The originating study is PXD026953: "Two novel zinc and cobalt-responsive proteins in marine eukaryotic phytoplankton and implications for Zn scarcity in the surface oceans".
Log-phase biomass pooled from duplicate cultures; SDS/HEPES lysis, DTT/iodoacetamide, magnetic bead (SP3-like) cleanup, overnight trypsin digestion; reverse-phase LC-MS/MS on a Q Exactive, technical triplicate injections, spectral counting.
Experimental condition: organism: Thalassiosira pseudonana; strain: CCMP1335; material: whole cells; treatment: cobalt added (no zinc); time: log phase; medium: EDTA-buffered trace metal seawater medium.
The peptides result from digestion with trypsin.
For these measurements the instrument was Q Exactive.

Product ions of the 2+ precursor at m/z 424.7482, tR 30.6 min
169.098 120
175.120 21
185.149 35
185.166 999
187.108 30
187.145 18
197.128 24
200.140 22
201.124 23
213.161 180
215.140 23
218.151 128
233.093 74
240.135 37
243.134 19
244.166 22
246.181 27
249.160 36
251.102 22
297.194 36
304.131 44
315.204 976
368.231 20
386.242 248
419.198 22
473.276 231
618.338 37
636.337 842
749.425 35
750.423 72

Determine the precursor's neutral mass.
The m/z less the proton mass (1.00728), all multiplied by 2, is 847.482 Da.

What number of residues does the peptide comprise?
8 residues long.

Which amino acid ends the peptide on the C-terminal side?
K (lysine).

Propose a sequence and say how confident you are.
VIYSAPAK [almost certain]

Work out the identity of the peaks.
218.151	y2
315.204	y3
386.242	y4
473.276	y5
636.337	y6
749.425	y7
213.161	b2
200.140	y2-18
201.124	y2-17
297.194	y3-18
368.231	y4-18
185.166	a2
169.098	internal-AP
233.093	internal-YS-18
240.135	internal-APA
251.102	internal-YS
419.198	internal-YSAP

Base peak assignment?
At m/z 185.166: a2, corresponding to the first 2 residues (VI), charge 1+, minus CO.

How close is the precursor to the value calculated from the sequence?
We calculate m/z 424.7475, so the error is +1.8 ppm.

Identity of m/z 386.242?
m/z 386.242 is labelled y4, which refers to the last 4 residues (APAK), charge 1+.

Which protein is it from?
Glyceraldehyde-3-phosphate dehydrogenase (GapC1, B7G5Q1, Phaeodactylum tricornutum), residues 157 to 164; the same sequence is also encoded elsewhere (other genes: 3).